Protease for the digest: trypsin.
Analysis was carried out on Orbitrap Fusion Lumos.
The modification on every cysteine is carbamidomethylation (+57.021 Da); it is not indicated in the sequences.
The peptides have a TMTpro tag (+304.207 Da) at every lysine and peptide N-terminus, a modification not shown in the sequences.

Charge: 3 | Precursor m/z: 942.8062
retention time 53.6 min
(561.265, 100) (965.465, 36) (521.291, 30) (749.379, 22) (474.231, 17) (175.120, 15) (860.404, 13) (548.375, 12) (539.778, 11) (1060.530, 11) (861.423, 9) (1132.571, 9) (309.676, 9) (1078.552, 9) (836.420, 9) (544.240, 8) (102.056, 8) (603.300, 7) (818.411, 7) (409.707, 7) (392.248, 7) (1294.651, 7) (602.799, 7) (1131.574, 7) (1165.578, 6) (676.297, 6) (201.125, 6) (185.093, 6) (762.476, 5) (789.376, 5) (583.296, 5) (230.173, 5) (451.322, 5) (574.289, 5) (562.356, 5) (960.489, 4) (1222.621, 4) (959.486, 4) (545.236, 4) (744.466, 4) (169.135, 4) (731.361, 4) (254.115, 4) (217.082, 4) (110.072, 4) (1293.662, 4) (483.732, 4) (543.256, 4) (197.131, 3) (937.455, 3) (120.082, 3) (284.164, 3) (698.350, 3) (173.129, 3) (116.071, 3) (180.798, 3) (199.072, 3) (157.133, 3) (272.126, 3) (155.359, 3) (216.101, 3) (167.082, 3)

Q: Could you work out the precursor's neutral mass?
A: 2825.397 Da, from (m/z − 1.00728) × 3.

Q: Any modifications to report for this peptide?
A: No modifications to list.

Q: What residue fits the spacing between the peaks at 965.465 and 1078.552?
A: Difference 113.087, in line with leucine or isoleucine (L/I) (residue mass 113.084).

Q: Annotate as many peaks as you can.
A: 175.120 y1+; 561.265 y5+; 676.297 y6+; 789.376 y7+; 860.404 y8+; 959.486 y9+; 1060.530 y10+; 1131.574 y11+; 392.248 b1+; 521.291 b2+; 749.379 b4+; 836.420 b5+; 965.465 b6+; 1078.552 b7+; 1165.578 b8+; 543.256 y5-H2O+; 544.240 y5-NH3+; 272.126 y5-H2O++; 818.411 b5-H2O+; 167.082 int(PS-H2O); 173.129 int(LS-CO); 185.093 int(PS); 199.072 int(SE-H2O); 201.125 int(LS); 216.101 int(SGA); 217.082 int(SE); 102.056 Imm-E; 960.489 y9+ isotope; 1132.571 y11+ isotope

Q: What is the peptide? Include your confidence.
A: SEPMSELSGATTSLATVALDPSSDR
ID confidence: firm
Other possibilities: none close

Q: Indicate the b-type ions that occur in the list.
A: b1, b2, b4, b5, b6, b7 and b8.

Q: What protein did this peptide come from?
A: Solute carrier family 12 member 6 (Slc12a6, Q924N4), residues 57 to 81; it is shared, with other genes numbering 1.